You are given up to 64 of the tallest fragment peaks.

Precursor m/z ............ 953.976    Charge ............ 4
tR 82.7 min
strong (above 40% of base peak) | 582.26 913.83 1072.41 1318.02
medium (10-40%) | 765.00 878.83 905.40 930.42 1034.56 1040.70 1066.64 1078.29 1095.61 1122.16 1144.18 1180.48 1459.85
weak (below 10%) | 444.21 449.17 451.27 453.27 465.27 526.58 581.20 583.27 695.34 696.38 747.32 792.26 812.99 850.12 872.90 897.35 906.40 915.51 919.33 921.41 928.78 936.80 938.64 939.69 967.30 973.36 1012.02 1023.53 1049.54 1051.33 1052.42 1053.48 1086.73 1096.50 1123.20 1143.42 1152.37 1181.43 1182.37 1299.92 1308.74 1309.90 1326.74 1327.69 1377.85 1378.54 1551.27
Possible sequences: {"[TMTpro]-C[Carbamidomethyl]PETLFQPSFIGM[Oxidation]ESAGIHETTYNSIMK[TMTpro]": "90%"}
Mods: a TMTpro tag on the N-terminus, carbamidomethylation on C1, oxidation on M13 and a TMTpro tag on K28
Explained intensity: 36%
Bond coverage: 10 of 27
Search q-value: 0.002
Neutral mass: 3811.875 Da
Residues the ladder does not order: P2-T4, P8-G12, M13-T22, Y23-S25
Assignments:
ion	m/z
y2	582.26
b21-H2O++	1318.02
b17-H2O++	1078.29
b7	1180.48
b6-H2O	1034.56
y16++	1066.64
b5	905.40
y2 isotope	583.27
b7 isotope	1181.43
y1	451.27
y3	695.34
b6	1052.42
b22++	1377.85
b1	465.27
b4	792.26
b16-H2O++	1049.54
b6 isotope	1053.48
b5 isotope	906.40
y3 isotope	696.38

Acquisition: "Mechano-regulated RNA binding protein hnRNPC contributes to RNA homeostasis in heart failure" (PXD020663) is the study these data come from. The sample was taken from Homo sapiens. Protease for the digest: trypsin. Instrument and fragmentation method: Orbitrap Fusion Lumos, CID. Fragments were measured at unit resolution, so match them within 0.5 m/z.